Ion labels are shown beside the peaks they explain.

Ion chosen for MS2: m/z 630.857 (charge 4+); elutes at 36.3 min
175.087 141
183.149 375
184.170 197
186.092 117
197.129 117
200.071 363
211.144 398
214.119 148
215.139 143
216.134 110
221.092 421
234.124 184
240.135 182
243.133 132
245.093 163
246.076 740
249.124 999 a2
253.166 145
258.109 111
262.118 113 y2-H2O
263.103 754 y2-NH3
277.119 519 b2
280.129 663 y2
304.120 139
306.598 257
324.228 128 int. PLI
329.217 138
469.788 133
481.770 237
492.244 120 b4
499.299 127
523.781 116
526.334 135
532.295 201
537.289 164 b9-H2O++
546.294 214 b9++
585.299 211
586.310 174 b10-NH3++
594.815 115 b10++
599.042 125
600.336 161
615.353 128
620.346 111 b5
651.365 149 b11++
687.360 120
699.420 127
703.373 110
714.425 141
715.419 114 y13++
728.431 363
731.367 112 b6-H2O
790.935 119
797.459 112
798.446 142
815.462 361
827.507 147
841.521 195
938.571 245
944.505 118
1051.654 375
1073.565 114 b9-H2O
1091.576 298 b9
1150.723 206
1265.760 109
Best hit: FEKSKEQLTPLIKKAGTELVNF [fairly high, 90%]
Chemical formula: C116H190N28O34 | Source protein: Apolipoprotein A-II (APOA2, P02652) | Organism: Homo sapiens | Precursor neutral mass: 2519.399 Da | Order taken from the database: F1-E2, K3-S4, E6-T9, I12-V20, N21-F22

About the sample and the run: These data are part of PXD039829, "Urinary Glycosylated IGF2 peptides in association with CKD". Organism of origin: Homo sapiens. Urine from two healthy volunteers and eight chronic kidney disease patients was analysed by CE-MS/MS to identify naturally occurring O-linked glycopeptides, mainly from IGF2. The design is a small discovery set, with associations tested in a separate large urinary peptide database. No digest: the peptides were measured without adding a protease.